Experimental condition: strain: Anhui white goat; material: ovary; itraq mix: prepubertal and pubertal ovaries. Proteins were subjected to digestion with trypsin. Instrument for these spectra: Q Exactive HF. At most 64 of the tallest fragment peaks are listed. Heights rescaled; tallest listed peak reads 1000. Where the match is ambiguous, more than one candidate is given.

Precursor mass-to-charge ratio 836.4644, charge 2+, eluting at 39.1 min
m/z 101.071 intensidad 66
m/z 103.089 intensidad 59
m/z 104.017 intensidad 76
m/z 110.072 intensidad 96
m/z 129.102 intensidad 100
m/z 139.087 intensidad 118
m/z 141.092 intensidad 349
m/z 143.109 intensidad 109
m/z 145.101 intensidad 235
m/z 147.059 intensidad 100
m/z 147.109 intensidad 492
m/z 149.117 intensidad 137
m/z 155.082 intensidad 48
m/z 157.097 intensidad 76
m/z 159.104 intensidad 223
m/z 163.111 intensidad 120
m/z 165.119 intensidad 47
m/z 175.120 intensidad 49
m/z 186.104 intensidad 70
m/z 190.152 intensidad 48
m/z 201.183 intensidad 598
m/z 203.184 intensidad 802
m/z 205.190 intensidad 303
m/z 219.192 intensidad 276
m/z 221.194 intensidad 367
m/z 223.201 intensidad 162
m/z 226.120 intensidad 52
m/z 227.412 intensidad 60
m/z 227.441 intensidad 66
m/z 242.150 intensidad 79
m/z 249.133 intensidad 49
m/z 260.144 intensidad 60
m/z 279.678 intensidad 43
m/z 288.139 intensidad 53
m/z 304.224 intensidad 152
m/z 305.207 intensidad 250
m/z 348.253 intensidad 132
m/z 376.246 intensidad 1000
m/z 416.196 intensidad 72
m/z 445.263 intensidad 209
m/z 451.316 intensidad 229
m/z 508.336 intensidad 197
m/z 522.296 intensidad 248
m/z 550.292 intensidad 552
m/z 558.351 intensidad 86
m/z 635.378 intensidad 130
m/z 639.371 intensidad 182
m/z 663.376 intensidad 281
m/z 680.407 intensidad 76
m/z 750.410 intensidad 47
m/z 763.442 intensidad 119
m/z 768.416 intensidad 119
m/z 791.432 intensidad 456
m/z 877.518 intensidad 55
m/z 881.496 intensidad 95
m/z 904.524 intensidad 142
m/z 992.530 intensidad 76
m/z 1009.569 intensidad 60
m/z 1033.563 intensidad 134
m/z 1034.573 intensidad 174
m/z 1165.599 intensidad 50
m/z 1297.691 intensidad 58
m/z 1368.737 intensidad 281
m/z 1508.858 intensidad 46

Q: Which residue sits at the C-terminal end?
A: Lysine (K).

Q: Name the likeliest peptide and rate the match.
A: [iTRAQ8plex]-AC[Propionamide]LQIEMGK[iTRAQ8plex]
Probability correct: 90%

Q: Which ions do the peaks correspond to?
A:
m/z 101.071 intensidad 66 immonium Q
m/z 103.089 intensidad 59 none
m/z 104.017 intensidad 76 none
m/z 110.072 intensidad 96 none
m/z 129.102 intensidad 100 none
m/z 139.087 intensidad 118 none
m/z 141.092 intensidad 349 none
m/z 143.109 intensidad 109 none
m/z 145.101 intensidad 235 none
m/z 147.059 intensidad 100 none
m/z 147.109 intensidad 492 none
m/z 149.117 intensidad 137 none
m/z 155.082 intensidad 48 none
m/z 157.097 intensidad 76 none
m/z 159.104 intensidad 223 none
m/z 163.111 intensidad 120 none
m/z 165.119 intensidad 47 none
m/z 175.120 intensidad 49 none
m/z 186.104 intensidad 70 none
m/z 190.152 intensidad 48 none
m/z 201.183 intensidad 598 none
m/z 203.184 intensidad 802 none
m/z 205.190 intensidad 303 none
m/z 219.192 intensidad 276 none
m/z 221.194 intensidad 367 none
m/z 223.201 intensidad 162 none
m/z 226.120 intensidad 52 none
m/z 227.412 intensidad 60 none
m/z 227.441 intensidad 66 none
m/z 242.150 intensidad 79 none
m/z 249.133 intensidad 49 none
m/z 260.144 intensidad 60 none
m/z 279.678 intensidad 43 none
m/z 288.139 intensidad 53 none
m/z 304.224 intensidad 152 none
m/z 305.207 intensidad 250 none
m/z 348.253 intensidad 132 a1
m/z 376.246 intensidad 1000 b1
m/z 416.196 intensidad 72 internal C[Propionamide]LQ
m/z 445.263 intensidad 209 none
m/z 451.316 intensidad 229 y1
m/z 508.336 intensidad 197 y2
m/z 522.296 intensidad 248 a2
m/z 550.292 intensidad 552 b2
m/z 558.351 intensidad 86 none
m/z 635.378 intensidad 130 a3
m/z 639.371 intensidad 182 y3
m/z 663.376 intensidad 281 b3
m/z 680.407 intensidad 76 none
m/z 750.410 intensidad 47 y4-H2O
m/z 763.442 intensidad 119 a4
m/z 768.416 intensidad 119 y4
m/z 791.432 intensidad 456 b4
m/z 877.518 intensidad 55 none
m/z 881.496 intensidad 95 y5
m/z 904.524 intensidad 142 b5
m/z 992.530 intensidad 76 y6-NH3
m/z 1009.569 intensidad 60 y6
m/z 1033.563 intensidad 134 b6
m/z 1034.573 intensidad 174 none
m/z 1165.599 intensidad 50 none
m/z 1297.691 intensidad 58 none
m/z 1368.737 intensidad 281 none
m/z 1508.858 intensidad 46 none